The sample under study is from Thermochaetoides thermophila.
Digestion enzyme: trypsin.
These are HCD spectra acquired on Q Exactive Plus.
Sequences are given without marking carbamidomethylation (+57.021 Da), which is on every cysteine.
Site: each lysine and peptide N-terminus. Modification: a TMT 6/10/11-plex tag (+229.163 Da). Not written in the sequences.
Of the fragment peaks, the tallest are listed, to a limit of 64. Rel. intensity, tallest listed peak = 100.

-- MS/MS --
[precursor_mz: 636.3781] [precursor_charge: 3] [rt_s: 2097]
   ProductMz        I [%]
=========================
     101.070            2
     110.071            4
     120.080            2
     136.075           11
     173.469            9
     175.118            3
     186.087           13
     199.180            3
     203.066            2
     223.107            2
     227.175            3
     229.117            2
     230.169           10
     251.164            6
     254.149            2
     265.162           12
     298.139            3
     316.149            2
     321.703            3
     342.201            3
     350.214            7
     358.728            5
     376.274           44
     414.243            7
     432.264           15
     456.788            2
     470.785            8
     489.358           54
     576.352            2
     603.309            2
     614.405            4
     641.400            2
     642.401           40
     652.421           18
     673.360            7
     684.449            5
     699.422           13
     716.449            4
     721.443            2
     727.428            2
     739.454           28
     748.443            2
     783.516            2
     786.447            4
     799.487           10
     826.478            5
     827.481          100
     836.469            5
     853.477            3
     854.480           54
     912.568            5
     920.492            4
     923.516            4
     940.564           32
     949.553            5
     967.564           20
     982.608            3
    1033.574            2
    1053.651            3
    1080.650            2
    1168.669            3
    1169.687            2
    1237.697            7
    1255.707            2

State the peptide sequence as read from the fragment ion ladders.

With a charge of 3+, the precursor at m/z 636.3781 amounts to 1906.112 Da as a neutral molecule.

We read the y series from the C-terminus, starting from water plus a proton (19.018):
y1 376.274: +357.256 = K(+229.16)
y2 489.358: +113.084 = L/I
y3 652.421: +163.063 = Y
y4 739.454: +87.033 = S
y5 854.480: +115.026 = D
y6 967.564: +113.084 = L/I
y7 1080.650: +113.086 = L/I
Going from the last y ion to the whole peptide (MH+): 826.47 = a gap that this step does not resolve

b ions in order from the N-terminus, measured from a proton (1.007):
b2 432.264: +431.257 = a gap that fits A + M, or T + T, after taking off the terminal +229.16 (order open)
b4 642.401: +210.137 = a gap that fits L/I + P (order open)
b5 699.422: +57.021 = G
b6 827.481: +128.059 = Q
b7 940.564: +113.083 = L/I
b8 1053.651: +113.087 = L/I
b9 1168.669: +115.018 = D
b10 1255.707: +87.038 = S
Delta mass, final b ion to full peptide (MH+ minus water): 633.40 = a gap that this step does not resolve

So far the sequence reads <431.257><210.137>GQLLDSYLK, with masses in place of the unread parts. L = Leu or Ile.

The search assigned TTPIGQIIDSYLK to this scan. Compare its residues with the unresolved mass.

[TMT6plex]-TT weighs 431.258, for the gap of 431.257.
PI weighs 210.137, for the gap of 210.137.
Whole peptide: calculated 1906.118 Da, measured 1906.112.

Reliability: 0.99
What each peak is:
b6	827.481
y5	854.480
y2	489.358
y1	376.274
b4	642.401
b7	940.564
y4	739.454
y6	967.564
y3	652.421
b2	432.264
b5	699.422
int. GQ	186.087
imm Y	136.075
a6	799.487
intact tag	230.169
b10-H2O	1237.697
y5-H2O	836.469
y6-H2O	949.553
a7	912.568
a4	614.405
int. IDS-H2O	298.139
int. IID	342.201
int. II-CO	199.180
b8	1053.651
int. II	227.175
b9	1168.669
y7	1080.650
imm Q	101.070
int. ID	229.117
b10	1255.707
y4-H2O	721.443
int. IDS	316.149
int. DS	203.066